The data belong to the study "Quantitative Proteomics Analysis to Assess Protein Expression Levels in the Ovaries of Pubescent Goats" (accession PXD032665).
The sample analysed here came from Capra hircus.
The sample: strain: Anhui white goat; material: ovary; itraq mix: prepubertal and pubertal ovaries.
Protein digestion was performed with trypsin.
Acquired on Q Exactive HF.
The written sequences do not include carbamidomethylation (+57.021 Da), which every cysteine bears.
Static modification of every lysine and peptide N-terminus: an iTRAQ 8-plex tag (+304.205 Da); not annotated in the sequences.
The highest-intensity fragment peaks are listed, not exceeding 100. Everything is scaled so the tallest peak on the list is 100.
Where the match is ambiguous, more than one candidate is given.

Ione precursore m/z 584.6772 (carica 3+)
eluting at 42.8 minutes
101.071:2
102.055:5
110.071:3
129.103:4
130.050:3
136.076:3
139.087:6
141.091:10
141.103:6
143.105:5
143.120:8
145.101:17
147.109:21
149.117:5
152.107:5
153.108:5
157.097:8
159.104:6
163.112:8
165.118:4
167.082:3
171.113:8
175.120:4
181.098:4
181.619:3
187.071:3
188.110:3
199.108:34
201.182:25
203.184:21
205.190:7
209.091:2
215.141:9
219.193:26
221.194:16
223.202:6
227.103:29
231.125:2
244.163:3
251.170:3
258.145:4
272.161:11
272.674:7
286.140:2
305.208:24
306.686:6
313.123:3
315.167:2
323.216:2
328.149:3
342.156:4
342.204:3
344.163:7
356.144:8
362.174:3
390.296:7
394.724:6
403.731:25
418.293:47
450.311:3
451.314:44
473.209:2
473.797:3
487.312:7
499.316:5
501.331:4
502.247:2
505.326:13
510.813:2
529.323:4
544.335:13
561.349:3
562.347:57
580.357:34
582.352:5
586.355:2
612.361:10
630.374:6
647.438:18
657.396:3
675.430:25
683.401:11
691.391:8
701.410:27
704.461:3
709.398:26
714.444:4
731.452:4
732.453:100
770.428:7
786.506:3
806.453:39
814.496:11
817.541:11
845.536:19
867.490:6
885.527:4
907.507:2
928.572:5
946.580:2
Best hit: ISGLGLTPEEK
Match probability: 0.90
Other possibilities: none found
Elemental formula: C64[13C]14H134N18[15N]2O24
Theoretical neutral mass: 1751.0290 Da
Matched intensity: 60%
Bonds covered: 10 of 10
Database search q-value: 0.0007
Protein's organism: Capra hircus
Stretches of unproven order: none
Fragment assignments: b5 732.453; b3 562.347; b1 418.293; y1 451.314; y4 806.453; TP internal 199.108; y2 580.357; PE internal 227.103; y3 709.398; y4++ 403.731; b4 675.430; tag ion 305.208; b6 845.536; a4 647.438; b2 505.326; b3-H2O 544.335; GLT internal 272.161; a6 817.541; PEE internal 356.144; GL internal 171.113; y3-H2O 691.391; a1 390.296; b2-H2O 487.312; y4-H2O++ 394.724; imm. E 102.055; b7-H2O 928.572; SGL internal 258.145; b5-H2O 714.444; TP-H2O internal 181.098; a5 704.461; TPE internal 328.149; y5 907.507; b7 946.580; PE-H2O internal 209.091; SGLG internal 315.167